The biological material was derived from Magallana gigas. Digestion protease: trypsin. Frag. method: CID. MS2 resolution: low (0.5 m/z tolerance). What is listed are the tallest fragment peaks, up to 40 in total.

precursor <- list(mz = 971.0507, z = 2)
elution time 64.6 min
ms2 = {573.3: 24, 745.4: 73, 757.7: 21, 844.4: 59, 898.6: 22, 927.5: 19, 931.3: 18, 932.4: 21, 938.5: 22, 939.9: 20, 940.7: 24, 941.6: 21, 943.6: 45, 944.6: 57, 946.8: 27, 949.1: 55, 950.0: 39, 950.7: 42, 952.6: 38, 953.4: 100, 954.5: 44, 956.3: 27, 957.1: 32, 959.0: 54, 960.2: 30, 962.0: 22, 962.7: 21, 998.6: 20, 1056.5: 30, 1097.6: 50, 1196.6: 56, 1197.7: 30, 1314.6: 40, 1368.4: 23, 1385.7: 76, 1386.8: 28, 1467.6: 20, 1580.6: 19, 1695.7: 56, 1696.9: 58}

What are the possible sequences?
ISNIKAEELVVGDVIDVK
Posterior probability: 99%

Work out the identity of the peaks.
[(573.3, "y5"), (745.4, "y7"), (844.4, "y8"), (943.6, "y9"), (1056.5, "y10"), (1314.6, "y12"), (1385.7, "y13"), (757.7, "y14^2"), (998.6, "b9"), (1097.6, "b10"), (1196.6, "b11"), (1695.7, "b16"), (962.0, "prec-H2O^2"), (1197.7, "b11 13C"), (1386.8, "y13 13C"), (1696.9, "b16 13C")]

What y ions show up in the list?
y5, y7, y8, y9, y10, y12, y13 and y14.

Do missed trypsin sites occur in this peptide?
Yes, 1; the enzyme did not cut after K5.